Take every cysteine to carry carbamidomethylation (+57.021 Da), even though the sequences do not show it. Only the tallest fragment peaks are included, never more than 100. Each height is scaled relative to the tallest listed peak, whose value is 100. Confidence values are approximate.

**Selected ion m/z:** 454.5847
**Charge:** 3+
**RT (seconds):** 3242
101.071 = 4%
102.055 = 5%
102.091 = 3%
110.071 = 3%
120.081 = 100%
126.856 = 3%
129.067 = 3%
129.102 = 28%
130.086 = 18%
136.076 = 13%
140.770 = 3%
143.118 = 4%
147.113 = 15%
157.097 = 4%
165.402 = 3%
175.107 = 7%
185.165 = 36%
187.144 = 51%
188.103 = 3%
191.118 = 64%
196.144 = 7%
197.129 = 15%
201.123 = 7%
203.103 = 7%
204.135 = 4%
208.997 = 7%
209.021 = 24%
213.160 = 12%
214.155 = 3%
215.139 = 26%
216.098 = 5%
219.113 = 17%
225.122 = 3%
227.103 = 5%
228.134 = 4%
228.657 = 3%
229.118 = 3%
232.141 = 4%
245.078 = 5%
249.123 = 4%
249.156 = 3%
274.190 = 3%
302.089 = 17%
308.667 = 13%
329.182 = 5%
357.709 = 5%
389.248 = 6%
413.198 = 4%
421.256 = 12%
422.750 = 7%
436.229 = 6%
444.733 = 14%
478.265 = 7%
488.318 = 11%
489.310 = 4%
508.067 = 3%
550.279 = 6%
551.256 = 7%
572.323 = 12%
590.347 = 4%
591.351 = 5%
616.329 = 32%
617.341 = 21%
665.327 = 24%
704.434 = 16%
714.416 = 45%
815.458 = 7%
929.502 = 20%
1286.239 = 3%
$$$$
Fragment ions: y1 (147.113), y3 (389.248), y4 (488.318), y6 (714.416), y6++ (357.709), y7 (815.458), y8 (929.502), y10++ (572.323), b2 (219.113), y1-H2O (129.102), y1-NH3 (130.086), a2 (191.118), int. TLN (329.182), imm. E (102.055), imm. F (120.081)
Peptide: AFTLNTPEVNKK
Match probability: 99%
Next best: none close
Modifications: none
Precursor mass error: -2.0 ppm
Share of listed intensity explained: 42%
Bond coverage: 7 of 11
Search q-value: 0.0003
Taxon: Liquorilactobacillus hordei
Observed mass: 1360.732 Da
Order not shown by the fragments: A1-F2, T3-L4, P7-E8, N10-K11

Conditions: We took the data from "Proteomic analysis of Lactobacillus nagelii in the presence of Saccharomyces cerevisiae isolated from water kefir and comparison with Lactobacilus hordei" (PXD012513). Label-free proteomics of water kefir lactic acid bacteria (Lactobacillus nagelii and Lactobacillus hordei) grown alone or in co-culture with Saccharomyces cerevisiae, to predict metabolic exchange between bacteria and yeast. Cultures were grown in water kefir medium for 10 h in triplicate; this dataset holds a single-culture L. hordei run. Conditions of this sample: organism: Liquorilactobacillus hordei; strain: TMW 1.1822; material: whole culture cells; treatment: none (single culture); time: 10 hour; medium: water kefir medium. Proteolytic enzyme: trypsin. Which instrument and fragmentation? Q Exactive HF and HCD.